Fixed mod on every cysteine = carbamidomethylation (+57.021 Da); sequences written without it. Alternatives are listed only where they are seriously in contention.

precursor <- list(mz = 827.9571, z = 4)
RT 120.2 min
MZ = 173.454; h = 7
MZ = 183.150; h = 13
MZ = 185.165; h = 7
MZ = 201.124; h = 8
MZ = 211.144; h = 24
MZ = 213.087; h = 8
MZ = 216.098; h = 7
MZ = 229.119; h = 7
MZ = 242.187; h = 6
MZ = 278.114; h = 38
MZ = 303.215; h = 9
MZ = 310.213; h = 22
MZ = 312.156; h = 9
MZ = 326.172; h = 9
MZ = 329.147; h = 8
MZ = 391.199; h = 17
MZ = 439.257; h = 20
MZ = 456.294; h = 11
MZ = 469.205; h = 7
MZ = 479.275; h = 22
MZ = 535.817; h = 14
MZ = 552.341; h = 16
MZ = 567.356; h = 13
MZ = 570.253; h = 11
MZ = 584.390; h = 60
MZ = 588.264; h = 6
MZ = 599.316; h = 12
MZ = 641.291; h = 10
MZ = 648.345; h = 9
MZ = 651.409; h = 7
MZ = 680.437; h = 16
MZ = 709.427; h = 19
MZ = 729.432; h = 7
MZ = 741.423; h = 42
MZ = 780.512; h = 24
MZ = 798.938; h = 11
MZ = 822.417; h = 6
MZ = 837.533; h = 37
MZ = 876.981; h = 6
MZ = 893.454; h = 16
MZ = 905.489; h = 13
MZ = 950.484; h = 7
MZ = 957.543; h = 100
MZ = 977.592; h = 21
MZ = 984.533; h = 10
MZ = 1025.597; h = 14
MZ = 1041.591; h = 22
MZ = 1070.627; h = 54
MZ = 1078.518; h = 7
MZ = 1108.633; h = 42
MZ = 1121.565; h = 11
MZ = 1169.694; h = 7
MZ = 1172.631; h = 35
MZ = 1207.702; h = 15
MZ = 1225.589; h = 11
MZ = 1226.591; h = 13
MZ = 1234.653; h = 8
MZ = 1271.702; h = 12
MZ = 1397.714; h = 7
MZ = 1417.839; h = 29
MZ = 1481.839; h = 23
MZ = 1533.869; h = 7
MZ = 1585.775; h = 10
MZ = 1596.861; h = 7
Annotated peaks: 303.215 = y2 +RK, 584.390 = y5 +PAI, 780.512 = y7 +PV, 837.533 = y8 +G, 1025.597 = y10 +GM, 1172.631 = y11 +M(+15.99), 1271.702 = y12 +V, 1481.839 = y14 +PL, 741.423 = y14^2, 1596.861 = y15 +D, 798.938 = y15^2, 876.981 = y17^2 +GV, 905.489 = y18^2 +G, 984.533 = y20^2 +GT, 278.114 = b2 +YN, 391.199 = b3 +L, 729.432 = b6 +KPL, 957.543 = b8 +VE, 479.275 = b8^2, 1070.627 = b9 +I, 535.817 = b9^2, 1169.694 = b10 +V, 1108.633 = y11-CH4SO, 1207.702 = y12-CH4SO, 1417.839 = y14-CH4SO, 709.427 = y14-CH4SO^2, 599.316 = b5-NH3, 183.150 = int(PL-CO), 201.124 = int(VE-CO), 211.144 = int(PL), 213.087 = int(DP), 216.098 = int(GTG), 229.119 = int(VE), 242.187 = int(LK), 310.213 = int(PLV), 312.156 = int(VDP), 326.172 = int(DPL), 329.147 = int(GGVD), 439.257 = int(PLVE), 552.341 = int(PLVEI), 651.409 = int(PLVEIV)
Match: YNLKPLVEIVATGTGGVDPLVM(+15.99)GMGPVPAIRK
Match confidence: 50%
Competing matches: YNLKPLVEIVATGTGGVDPLVMGM(+15.99)GPVPAIRK (prob. 50%)
Species: Fusobacterium nucleatum | Precursor neutral mass: 3307.799 Da

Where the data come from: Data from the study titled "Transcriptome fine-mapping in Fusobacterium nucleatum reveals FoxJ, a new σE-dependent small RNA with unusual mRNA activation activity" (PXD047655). The sample was prepared from Fusobacterium nucleatum subsp. nucleatum ATCC 23726. The sample: strain: ATCC 23726; material: cells; genome: NZ_CP028109.1. Digestion protease: trypsin. Instrument: Orbitrap Fusion; fragmentation: HCD.